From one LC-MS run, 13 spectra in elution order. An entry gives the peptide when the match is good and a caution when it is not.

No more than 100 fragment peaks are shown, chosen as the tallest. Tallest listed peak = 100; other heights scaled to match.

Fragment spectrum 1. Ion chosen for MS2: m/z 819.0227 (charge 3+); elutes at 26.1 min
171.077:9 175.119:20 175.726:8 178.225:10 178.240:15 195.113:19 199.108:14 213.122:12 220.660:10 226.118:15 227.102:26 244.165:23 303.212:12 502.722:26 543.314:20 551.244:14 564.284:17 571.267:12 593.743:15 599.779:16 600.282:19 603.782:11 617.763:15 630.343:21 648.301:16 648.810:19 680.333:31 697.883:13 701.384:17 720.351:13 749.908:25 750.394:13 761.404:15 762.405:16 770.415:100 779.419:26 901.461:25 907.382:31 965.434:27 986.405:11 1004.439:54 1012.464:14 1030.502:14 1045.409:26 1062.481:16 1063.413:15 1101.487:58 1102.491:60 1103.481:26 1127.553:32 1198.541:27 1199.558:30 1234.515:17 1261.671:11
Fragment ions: y9²⁺ 502.722, y10²⁺ 551.244, y11²⁺ 599.779, y11²⁺ iso1 600.282, y12²⁺ 648.301, int. PPREEA 680.333, y8 907.382, b9-H3PO4 965.434, y9 1004.439, b9-H2O 1045.409, b10-H3PO4 1062.481, b9 1063.413, y10 1101.487, y10 iso1 1102.491, y11 1198.541
Best hit: ESS[Phospho]PPREEAPPPPPPTEDSC[Carbamidomethyl]AK, probability 0.70; alternatively ES[Phospho]SPPREEAPPPPPPTEDSC[Carbamidomethyl]AK, probability 0.20

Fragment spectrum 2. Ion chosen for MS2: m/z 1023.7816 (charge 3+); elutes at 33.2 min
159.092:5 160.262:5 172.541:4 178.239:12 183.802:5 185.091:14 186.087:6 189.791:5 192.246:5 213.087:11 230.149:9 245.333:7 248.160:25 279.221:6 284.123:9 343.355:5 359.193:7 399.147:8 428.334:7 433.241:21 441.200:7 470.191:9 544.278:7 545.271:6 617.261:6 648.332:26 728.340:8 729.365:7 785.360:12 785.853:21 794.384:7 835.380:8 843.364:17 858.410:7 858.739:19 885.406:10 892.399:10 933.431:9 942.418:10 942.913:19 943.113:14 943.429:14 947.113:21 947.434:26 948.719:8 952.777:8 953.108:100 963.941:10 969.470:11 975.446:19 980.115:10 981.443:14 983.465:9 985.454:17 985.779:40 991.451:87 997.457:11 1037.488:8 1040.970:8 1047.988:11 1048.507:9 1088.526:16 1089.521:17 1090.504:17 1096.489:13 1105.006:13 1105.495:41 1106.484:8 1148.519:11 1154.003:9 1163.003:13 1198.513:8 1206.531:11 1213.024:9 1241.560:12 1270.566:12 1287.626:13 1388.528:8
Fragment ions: imm(W) 159.092, a2 185.091, b2 213.087, y2-H2O 230.149, y2 248.160, b3 284.123, y3-NH3 359.193, b4 399.147, y4 433.241, int. PVED 441.200, b5 470.191, y5-NH3 544.278, y6 648.332, b15-H3PO4²⁺ 785.360, y16-H2O²⁺ 835.380, y8 892.399, b19-H3PO4²⁺ 942.418, b19-H3PO4²⁺ iso1 942.913, y9 991.451, y10 1088.526, y10 iso1 1089.521, b22-H3PO4²⁺ 1105.006, b22²⁺ 1154.003, y13-NH3 1270.566, y13 1287.626
Best hit: DPADAS[Phospho]GTRWASSREDAGAPVEDSQGQTK, probability 0.40; alternatively DPADASGTRWASS[Phospho]REDAGAPVEDSQGQTK, probability 0.20; alternatively DPADASGTRWAS[Phospho]SREDAGAPVEDSQGQTK, probability 0.15; alternatively DPADASGT[Phospho]RWASSREDAGAPVEDSQGQTK, probability 0.10

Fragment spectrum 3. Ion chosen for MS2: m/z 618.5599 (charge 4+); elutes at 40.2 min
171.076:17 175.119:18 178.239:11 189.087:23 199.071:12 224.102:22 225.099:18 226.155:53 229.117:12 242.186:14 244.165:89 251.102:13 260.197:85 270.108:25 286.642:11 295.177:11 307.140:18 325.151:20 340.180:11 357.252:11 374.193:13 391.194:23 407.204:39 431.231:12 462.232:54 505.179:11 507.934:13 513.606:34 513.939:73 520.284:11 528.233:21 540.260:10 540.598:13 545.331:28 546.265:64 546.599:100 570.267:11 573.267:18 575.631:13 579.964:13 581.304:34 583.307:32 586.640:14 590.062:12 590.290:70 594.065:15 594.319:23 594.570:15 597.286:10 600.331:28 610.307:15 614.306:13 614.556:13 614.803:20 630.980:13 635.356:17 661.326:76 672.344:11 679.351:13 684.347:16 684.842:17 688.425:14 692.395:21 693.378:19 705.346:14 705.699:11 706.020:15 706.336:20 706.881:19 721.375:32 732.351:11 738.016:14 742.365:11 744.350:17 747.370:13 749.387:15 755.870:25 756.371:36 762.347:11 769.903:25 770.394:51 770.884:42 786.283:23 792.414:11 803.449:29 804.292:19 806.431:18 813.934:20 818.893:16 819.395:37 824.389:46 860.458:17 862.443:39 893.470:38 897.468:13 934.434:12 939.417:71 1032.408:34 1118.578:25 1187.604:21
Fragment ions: b2 242.186, y2 260.197, b7-H3PO4²⁺ 374.193, b5 581.304, parent-H3PO4⁴⁺ 594.065, parent-H3PO4⁴⁺ iso1 594.319, parent-H3PO4⁴⁺ iso2 594.570, parent-NH3⁴⁺ 614.306, parent-NH3⁴⁺ iso1 614.556, parent-NH3⁴⁺ iso2 614.803, y17³⁺ 630.980, b6-NH3 661.326, y6 688.425, b20³⁺ 738.016, y7 803.449, y15²⁺ 813.934
Best hit: KIDSHPS[Phospho]PSHSSTVKDSLIDLK, probability 0.85

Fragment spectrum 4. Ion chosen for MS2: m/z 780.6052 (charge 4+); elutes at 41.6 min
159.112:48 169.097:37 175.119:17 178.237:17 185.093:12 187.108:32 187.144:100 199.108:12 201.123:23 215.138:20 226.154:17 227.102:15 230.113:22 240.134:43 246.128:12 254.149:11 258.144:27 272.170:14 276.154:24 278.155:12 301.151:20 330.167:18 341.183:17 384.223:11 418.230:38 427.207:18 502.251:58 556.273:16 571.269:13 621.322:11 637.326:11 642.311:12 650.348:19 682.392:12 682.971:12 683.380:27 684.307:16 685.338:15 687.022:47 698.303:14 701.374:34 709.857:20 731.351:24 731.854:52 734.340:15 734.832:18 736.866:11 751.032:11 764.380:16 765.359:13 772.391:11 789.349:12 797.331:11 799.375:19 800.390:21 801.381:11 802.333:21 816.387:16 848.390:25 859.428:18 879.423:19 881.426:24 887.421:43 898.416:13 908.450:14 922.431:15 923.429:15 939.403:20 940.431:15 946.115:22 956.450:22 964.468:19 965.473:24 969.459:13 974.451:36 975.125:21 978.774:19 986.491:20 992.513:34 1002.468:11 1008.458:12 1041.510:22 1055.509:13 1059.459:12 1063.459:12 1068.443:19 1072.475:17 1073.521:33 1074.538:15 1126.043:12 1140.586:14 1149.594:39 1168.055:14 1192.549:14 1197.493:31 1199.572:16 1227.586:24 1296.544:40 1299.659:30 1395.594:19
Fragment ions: a2 159.112, b2-H2O 169.097, b2 187.108, b3-H2O 240.134, int. PGV 254.149, b3 258.144, y2 276.154, int. TQA 301.151, int. VSPG 341.183, y4 502.251, y5-H3PO4 571.269, y6-H3PO4 642.311, y18³⁺ 682.971, a8 772.391, b8 800.390, y7-H3PO4 802.333, y15-H3PO4²⁺ 848.390, a9 859.428, b9 887.421, y8-H3PO4 939.403, b10-NH3 969.459, b10 986.491, b11-H2O 1055.509, y9-H3PO4 1068.443, b11 1073.521, y10-H3PO4 1197.493, b13 1227.586, y11-H3PO4 1296.544
Best hit: VSAEGEARSVSPGVTQAVVEEHC[Carbamidomethyl]AS[Phospho]PEEK, probability 0.99

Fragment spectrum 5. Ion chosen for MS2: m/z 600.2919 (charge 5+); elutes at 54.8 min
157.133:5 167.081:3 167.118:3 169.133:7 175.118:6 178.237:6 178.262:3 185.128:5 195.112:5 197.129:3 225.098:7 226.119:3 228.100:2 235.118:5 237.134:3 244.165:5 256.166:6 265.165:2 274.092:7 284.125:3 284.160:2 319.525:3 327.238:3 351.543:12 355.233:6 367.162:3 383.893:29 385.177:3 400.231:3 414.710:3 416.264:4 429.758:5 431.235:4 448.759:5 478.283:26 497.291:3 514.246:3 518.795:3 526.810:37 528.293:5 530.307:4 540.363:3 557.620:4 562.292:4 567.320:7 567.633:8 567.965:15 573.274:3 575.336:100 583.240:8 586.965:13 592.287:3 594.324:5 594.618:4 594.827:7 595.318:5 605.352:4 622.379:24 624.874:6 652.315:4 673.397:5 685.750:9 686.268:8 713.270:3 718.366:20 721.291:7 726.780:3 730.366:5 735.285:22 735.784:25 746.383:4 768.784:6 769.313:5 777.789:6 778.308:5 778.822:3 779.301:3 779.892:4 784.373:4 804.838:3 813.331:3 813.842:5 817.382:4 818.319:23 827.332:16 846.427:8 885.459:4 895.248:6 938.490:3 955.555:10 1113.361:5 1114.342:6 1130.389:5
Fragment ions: int. PP-CO 167.118, int. VP-CO 169.133, y1 175.118, int. PP 195.112, int. VP 197.129, b2 225.098, int. PH 235.118, int. HV 237.134, int. VPS 284.160, y9³⁺ 351.543, y10³⁺ 383.893, y7²⁺ 429.758, y8²⁺ 478.283, y9²⁺ 526.810, int. PPPHV 528.293, y10²⁺ 575.336, y5-NH3 605.352, y5 622.379, y11²⁺ 624.874, y12²⁺ 673.397, b15-NH3²⁺ 818.319, y8 955.555
Best hit: SHS[Phospho]DNGTDAFKEVPSPVPPPHVPPRPR, probability 0.50; alternatively SHSDNGTDAFKEVPS[Phospho]PVPPPHVPPRPR, probability 0.25; alternatively SHSDNGT[Phospho]DAFKEVPSPVPPPHVPPRPR, probability 0.10; alternatively S[Phospho]HSDNGTDAFKEVPSPVPPPHVPPRPR, probability 0.05

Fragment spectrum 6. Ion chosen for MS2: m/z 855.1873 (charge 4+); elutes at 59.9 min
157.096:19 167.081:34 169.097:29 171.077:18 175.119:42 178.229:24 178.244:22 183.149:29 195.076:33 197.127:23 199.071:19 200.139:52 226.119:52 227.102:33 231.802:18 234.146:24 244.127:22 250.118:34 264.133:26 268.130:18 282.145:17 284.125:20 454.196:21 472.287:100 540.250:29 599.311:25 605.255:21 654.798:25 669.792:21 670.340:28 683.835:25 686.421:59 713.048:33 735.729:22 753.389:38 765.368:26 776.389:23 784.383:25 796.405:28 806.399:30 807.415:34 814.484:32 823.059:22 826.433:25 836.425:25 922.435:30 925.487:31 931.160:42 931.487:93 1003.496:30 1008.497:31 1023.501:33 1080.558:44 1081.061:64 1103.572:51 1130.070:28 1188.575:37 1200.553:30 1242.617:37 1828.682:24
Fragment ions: y1 175.119, b2 200.139, int. SPP-H2O 264.133, int. SPP 282.145, y4 472.287, y6 686.421, b15²⁺ 806.399, y7 814.484, b9 1003.496, y21²⁺ 1080.558, y21²⁺ iso1 1081.061, y25-H2O²⁺ 1242.617
Best hit: AKVET[Phospho]PPLSASPPQQRPPGPGTGDSAQTLPSLR, probability 0.75; alternatively AKVETPPLSAS[Phospho]PPQQRPPGPGTGDSAQTLPSLR, probability 0.05

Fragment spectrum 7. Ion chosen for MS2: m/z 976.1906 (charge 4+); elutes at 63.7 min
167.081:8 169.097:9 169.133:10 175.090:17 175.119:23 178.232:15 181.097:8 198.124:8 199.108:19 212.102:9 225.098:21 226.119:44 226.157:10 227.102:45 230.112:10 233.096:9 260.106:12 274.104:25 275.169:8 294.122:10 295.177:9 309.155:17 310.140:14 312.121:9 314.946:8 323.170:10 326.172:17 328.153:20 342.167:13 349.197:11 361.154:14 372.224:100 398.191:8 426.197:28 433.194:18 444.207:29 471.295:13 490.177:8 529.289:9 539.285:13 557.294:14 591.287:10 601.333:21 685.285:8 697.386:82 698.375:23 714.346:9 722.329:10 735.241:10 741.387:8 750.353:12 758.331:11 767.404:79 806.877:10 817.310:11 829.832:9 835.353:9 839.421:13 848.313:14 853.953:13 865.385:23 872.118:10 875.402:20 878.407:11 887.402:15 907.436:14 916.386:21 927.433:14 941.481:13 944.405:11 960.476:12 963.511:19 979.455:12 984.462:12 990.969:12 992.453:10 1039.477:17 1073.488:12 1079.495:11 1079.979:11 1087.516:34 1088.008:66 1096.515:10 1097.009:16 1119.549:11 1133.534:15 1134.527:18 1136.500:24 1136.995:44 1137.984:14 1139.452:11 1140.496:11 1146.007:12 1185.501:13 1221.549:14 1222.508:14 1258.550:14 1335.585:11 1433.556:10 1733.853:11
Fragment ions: b2 225.098, y2 275.169, b3-H3PO4 294.122, int. PTE-H2O 310.140, int. VPE 326.172, int. PTE 328.153, y6²⁺ 349.197, y3 372.224, y4 471.295, int. PTEMPE 685.285, y6 697.386, b6 735.241, b7-H3PO4 750.353, y14²⁺ 806.877, b7 848.313, b8-H3PO4 878.407, b17²⁺ 916.386, b20²⁺ 1079.979, b21-H3PO4²⁺ 1096.515, b21-H3PO4²⁺ iso1 1097.009, y20-H2O²⁺ 1133.534, b21-H2O²⁺ 1136.500, b21-NH3²⁺ 1136.995, b22-NH3²⁺ 1185.501, b23²⁺ 1258.550, b13-H3PO4 1335.585, b13 1433.556
Best hit: SHS[Phospho]LDDLQGDADVGKNVPTEMPETC[Carbamidomethyl]SQNVPEVPQK, probability 0.70; alternatively S[Phospho]HSLDDLQGDADVGKNVPTEMPETC[Carbamidomethyl]SQNVPEVPQK, probability 0.20

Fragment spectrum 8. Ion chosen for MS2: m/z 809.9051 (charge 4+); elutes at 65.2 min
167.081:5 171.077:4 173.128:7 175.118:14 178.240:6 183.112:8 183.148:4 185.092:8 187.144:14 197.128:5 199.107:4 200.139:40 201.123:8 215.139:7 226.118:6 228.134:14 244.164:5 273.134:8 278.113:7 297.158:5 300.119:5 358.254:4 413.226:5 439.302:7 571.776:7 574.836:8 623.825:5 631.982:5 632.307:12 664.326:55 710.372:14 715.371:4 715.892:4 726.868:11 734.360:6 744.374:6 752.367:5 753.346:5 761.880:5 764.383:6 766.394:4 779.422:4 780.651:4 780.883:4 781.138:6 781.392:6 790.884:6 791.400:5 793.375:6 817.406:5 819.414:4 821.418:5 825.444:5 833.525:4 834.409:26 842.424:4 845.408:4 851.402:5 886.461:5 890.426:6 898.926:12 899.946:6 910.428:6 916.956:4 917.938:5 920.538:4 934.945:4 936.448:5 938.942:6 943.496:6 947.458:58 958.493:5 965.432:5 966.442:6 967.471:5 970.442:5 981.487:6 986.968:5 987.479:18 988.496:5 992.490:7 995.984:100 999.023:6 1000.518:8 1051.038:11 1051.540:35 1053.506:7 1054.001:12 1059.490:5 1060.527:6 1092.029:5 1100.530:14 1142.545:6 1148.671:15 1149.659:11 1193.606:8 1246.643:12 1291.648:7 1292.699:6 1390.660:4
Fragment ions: int. PS-H2O 167.081, int. SI-CO 173.128, y1 175.118, int. SI-H2O 183.112, int. PS 185.092, int. SI 201.123, b4-H3PO4 439.302, y10²⁺ 571.776, b11-H3PO4²⁺ 574.836, b11²⁺ 623.825, y18³⁺ 664.326, y13²⁺ 726.868, y14²⁺ 790.884, b8-H3PO4 833.525, y15²⁺ 834.409, y16-NH3²⁺ 890.426, y16²⁺ 898.926, y17-NH3²⁺ 938.942, y17²⁺ 947.458, y18-H2O²⁺ 986.968, y18-NH3²⁺ 987.479, y18²⁺ 995.984, b9-H2O 1000.518, y19²⁺ 1053.506, y19²⁺ iso1 1054.001, y10 1142.545, b11-H3PO4 1148.671, b11 1246.643
Best hit: KKLS[Phospho]PPSISIDPPESQGPRPPC[Carbamidomethyl]SPGVC[Carbamidomethyl]LR, probability 0.75; alternatively KKLSPPS[Phospho]ISIDPPESQGPRPPC[Carbamidomethyl]SPGVC[Carbamidomethyl]LR, probability 0.10; alternatively KKLSPPSIS[Phospho]IDPPESQGPRPPC[Carbamidomethyl]SPGVC[Carbamidomethyl]LR, probability 0.05

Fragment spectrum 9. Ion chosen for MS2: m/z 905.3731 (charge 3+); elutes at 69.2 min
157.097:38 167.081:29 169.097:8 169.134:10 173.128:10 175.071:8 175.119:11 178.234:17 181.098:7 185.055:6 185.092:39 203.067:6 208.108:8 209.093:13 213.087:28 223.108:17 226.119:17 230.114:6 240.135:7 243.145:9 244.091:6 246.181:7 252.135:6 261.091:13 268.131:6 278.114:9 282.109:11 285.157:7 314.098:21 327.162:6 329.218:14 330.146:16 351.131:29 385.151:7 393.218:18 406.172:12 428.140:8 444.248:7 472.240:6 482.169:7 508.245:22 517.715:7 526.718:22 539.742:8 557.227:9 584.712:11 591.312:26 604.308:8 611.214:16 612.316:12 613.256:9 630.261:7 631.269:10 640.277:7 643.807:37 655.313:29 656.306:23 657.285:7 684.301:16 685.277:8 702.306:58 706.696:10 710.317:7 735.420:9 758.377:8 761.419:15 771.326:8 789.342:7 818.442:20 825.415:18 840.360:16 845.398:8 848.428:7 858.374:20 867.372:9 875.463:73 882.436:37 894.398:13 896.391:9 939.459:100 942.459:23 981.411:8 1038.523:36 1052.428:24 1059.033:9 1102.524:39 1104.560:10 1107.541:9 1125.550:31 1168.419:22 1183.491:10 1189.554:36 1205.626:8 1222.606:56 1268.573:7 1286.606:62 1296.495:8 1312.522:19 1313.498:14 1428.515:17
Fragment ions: a2 175.071, b2-H2O 185.055, b2 203.067, y2 246.181, int. YGG 278.114, int. GGGL 285.157, b3-H2O 314.098, y3-CH4SO 329.218, y3 393.218, b4-H2O 428.140, y4-CH4SO 444.248, y4 508.245, b5-NH3 557.227, b11²⁺ 584.712, y5-CH4SO 591.312, b6-H2O 613.256, b6 631.269, y12²⁺ 643.807, y5 655.313, b7-H2O 684.301, b7-NH3 685.277, b7 702.306, y7-CH4SO 761.419, b8-H2O 771.326, b8 789.342, y8-CH4SO 818.442, y7 825.415, y9-CH4SO 875.463, y8 882.436, y9 939.459, b20-H3PO4²⁺ 981.411, y10-CH4SO 1038.523, y10 1102.524, b11 1168.419, y22-NH3²⁺ 1183.491, y11 1189.554, y12-CH4SO 1222.606, y12 1286.606, b13 1428.515
Best hit: DSENKGASS[Phospho]PDMEPSYGGGLFDM[Oxidation]VK, probability 0.95

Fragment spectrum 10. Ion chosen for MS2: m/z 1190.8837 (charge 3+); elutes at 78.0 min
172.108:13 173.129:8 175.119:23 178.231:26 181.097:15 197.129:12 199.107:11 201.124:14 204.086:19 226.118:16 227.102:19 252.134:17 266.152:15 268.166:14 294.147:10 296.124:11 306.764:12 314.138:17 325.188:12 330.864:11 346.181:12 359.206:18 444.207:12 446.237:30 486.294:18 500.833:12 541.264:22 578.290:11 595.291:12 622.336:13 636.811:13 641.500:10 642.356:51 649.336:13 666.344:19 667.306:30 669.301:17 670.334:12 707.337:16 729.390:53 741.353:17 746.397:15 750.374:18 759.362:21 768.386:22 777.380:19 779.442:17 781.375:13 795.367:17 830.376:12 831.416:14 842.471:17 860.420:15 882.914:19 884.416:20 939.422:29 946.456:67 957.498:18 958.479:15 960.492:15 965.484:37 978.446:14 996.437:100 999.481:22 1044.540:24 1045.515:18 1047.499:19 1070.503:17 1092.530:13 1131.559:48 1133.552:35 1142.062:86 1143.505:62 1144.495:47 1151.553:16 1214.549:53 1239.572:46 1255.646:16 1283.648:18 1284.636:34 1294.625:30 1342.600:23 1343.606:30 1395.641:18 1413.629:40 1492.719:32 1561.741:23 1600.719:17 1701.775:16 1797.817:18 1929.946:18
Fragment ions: a2 173.129, y1 175.119, b2 201.124, int. PPA 266.152, b7-H3PO4 666.344, y7 667.306, y8 795.367, y10 939.422, y11 996.437, y12 1143.505, y13 1214.549, y14 1342.600, y14 iso1 1343.606, y15-H2O 1395.641, y15 1413.629
Best hit: SLAPES[Phospho]VQTTPPAPSAQQTWAQAFGGSQGSSSSSR, probability 0.35; alternatively SLAPESVQTT[Phospho]PPAPSAQQTWAQAFGGSQGSSSSSR, probability 0.30; alternatively S[Phospho]LAPESVQTTPPAPSAQQTWAQAFGGSQGSSSSSR, probability 0.10; alternatively SLAPESVQT[Phospho]TPPAPSAQQTWAQAFGGSQGSSSSSR, probability 0.10

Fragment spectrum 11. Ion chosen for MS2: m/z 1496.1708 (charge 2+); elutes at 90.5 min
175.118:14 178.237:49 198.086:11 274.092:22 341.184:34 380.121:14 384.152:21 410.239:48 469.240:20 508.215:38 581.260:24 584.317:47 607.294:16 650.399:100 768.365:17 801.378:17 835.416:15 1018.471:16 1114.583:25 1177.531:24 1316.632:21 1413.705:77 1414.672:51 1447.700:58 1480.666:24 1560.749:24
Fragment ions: y1 175.118, y6 650.399, y10 1114.583, y12 1316.632, y13 1413.705, b13-H3PO4 1480.666, y14 1560.749
Best hit: KTSFDQDS[Phospho]DVDIFPSDFTSEPPALPR, probability 0.25; alternatively KTS[Phospho]FDQDSDVDIFPSDFTSEPPALPR, probability 0.20; alternatively KT[Phospho]SFDQDSDVDIFPSDFTSEPPALPR, probability 0.15

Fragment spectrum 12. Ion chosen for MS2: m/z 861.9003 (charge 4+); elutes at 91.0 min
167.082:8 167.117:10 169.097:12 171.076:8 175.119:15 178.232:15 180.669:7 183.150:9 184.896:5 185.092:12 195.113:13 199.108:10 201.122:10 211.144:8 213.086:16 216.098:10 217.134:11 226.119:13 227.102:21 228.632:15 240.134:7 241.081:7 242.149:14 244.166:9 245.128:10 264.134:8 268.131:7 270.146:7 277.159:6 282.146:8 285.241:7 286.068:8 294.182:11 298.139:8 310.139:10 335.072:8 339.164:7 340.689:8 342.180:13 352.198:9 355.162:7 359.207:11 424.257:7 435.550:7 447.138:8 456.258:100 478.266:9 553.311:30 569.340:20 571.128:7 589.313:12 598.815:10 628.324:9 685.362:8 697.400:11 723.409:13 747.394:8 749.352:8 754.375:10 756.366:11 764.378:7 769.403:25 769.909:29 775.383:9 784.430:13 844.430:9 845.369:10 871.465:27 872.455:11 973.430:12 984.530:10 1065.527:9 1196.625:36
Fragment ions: y1 175.119, y4²⁺ 228.632, b2 242.149, y2-NH3 245.128, int. SPP-H2O 264.134, int. SPP 282.146, y6-NH3²⁺ 340.689, y3-NH3 342.180, y3 359.207, y4 456.258, y5 569.340, y11²⁺ 598.815, y6 697.400, y14²⁺ 769.403, y14²⁺ iso1 769.909, y7 784.430, y8 871.465, b8 973.430, y11 1196.625
Best hit: LQC[Carbamidomethyl]DVEDIIT[Phospho]PEPETSPPFPDLSSQLPPSR, probability 0.45; alternatively LQC[Carbamidomethyl]DVEDIITPEPETS[Phospho]PPFPDLSSQLPPSR, probability 0.35; alternatively LQC[Carbamidomethyl]DVEDIITPEPET[Phospho]SPPFPDLSSQLPPSR, probability 0.05

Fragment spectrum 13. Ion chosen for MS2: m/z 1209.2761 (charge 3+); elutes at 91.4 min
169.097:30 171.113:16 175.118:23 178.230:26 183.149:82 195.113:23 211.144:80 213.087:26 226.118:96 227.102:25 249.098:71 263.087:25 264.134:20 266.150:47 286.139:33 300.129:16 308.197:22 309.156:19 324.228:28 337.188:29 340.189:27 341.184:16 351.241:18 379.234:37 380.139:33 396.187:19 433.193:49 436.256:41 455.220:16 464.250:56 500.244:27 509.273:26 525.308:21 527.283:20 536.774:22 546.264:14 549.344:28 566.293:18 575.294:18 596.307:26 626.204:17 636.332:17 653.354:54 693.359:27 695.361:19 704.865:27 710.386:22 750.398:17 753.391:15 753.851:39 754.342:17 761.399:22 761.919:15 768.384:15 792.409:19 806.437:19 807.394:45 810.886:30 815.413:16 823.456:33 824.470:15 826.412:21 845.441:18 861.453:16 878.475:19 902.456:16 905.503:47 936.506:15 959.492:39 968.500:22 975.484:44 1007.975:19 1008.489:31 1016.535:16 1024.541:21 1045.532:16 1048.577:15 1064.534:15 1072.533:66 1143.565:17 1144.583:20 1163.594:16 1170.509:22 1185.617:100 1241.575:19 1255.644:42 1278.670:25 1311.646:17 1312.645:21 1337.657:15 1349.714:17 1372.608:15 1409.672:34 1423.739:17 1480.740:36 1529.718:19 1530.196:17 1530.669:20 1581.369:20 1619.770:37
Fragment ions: a2 183.149, b2 211.144, y2 263.087, int. PPA 266.150, int. LGD 286.139, int. NQG 300.129, b3 308.197, int. PIL 324.228, int. PPAA 337.188, a4 351.241, b4 379.234, y4 433.193, int. LPQP 436.256, int. PASASL 527.283, int. PAPC[Carbamidomethyl]IR 695.361, b16-H3PO4²⁺ 761.399, b18-H3PO4²⁺ 845.441, b8 905.503, b21-H2O²⁺ 1007.975, b22-H3PO4²⁺ 1024.541, b22-H2O²⁺ 1064.534, b12-H3PO4 1185.617, y12 1255.644, b16 1619.770
Best hit: LPPAPC[Carbamidomethyl]IRPGGS[Phospho]PPAAPASASLPQPILSNQGILGDE, probability 0.90

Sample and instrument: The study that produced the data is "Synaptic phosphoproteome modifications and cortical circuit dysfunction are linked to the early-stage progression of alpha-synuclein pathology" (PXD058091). Species: Mus musculus. Sample details: strain: C57; material: sensorimotor cortex homogenate; treatment: alpha-synuclein preformed fibrils; time: 3 months post-injection; extract: phosphopeptide enrichment (PolyMAC). Protein digestion was performed with trypsin. Precursors were fragmented using HCD; instrument: Orbitrap Fusion Lumos.